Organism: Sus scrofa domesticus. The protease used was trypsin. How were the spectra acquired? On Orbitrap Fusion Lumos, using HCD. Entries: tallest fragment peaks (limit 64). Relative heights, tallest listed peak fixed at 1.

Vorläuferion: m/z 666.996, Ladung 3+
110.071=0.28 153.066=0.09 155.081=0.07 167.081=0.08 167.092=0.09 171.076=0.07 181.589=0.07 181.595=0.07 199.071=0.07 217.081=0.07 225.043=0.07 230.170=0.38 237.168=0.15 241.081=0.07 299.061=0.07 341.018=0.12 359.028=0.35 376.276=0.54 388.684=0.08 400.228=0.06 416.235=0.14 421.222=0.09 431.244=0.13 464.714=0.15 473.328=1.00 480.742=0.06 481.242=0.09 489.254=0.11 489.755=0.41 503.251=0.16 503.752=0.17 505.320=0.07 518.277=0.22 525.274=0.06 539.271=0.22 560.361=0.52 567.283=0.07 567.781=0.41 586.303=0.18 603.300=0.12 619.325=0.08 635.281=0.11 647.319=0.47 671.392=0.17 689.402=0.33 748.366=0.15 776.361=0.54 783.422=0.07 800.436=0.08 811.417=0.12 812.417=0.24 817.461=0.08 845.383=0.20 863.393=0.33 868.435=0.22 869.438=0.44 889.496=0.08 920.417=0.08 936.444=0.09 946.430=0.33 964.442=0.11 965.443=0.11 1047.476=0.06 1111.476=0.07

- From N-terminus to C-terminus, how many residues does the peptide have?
  The peptide is 14 residues long.

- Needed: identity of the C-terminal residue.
  It is lysine (K).

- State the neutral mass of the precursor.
  (m/z − 1.00728) × 3 = 1997.966 Da.

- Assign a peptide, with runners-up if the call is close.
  {"(tmt)-SNSEESTM(ox)AQESPK(tmt)": "99%"}

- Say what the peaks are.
  376.276 [y1], 473.328 [y2], 237.168 [y2^2+], 560.361 [y3], 689.402 [y4], 817.461 [y5], 431.244 [b2], 518.277 [b3], 647.319 [b4], 776.361 [b5], 863.393 [b6], 964.442 [b7], 1111.476 [b8], 671.392 [y4-18], 800.436 [y5-17], 400.228 [y5-18^2+], 603.300 [y9-18^2+], 845.383 [b6-18], 946.430 [b7-18], 1047.476 [b8-64], 619.325 [a4], 748.366 [a5], 936.444 [a7], 199.071 [int SE-18], 217.081 [int SE], 230.170 [cleaved tag], 965.443 [b7 isotope]